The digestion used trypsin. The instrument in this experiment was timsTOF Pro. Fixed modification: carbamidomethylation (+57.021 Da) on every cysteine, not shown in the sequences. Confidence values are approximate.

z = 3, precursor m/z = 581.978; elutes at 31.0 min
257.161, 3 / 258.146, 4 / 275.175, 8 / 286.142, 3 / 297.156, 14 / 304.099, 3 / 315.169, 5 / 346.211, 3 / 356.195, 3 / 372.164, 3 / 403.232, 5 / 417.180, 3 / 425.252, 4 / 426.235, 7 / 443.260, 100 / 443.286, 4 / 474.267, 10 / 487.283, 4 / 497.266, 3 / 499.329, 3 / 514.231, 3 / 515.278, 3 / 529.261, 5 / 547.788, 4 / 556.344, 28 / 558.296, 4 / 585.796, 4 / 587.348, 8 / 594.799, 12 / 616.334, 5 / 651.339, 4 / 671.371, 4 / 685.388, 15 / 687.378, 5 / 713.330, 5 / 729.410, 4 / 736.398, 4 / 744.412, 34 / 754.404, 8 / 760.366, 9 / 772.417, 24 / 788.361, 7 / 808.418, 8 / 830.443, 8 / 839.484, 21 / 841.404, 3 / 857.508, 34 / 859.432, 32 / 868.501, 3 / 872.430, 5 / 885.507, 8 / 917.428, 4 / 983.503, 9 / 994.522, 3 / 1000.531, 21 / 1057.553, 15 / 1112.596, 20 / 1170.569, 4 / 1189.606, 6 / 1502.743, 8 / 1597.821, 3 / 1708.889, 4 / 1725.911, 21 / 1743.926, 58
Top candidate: KLEKGEAIDGM(ox)IPAQK
Probability: 0.99
Modifications: oxidation on M11; Chemical formula: C75H130N20O25S; Monoisotopic mass: 1742.9237 Da; Share of listed intensity explained: 43%; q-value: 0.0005; Measured neutral mass: 1742.912 Da; Order not shown by the fragments: E3-K4, A7-M11
Peaks accounted for: y2 = 275.175, y3 = 346.211, y4 = 443.260, y14 = 1502.743, y15^2 = 808.418, b4 = 499.329, b5 = 556.344, b6 = 685.388, b11^2 = 594.799, b12^2 = 651.339, b15 = 1597.821, y2-H2O = 257.161, y2-NH3 = 258.146, y4-H2O = 425.252, y4-NH3 = 426.235, b11-H2O = 1170.569, b11-H2O^2 = 585.796, precursor = 1743.926, internal-IDG = 286.142, internal-PAQ = 297.156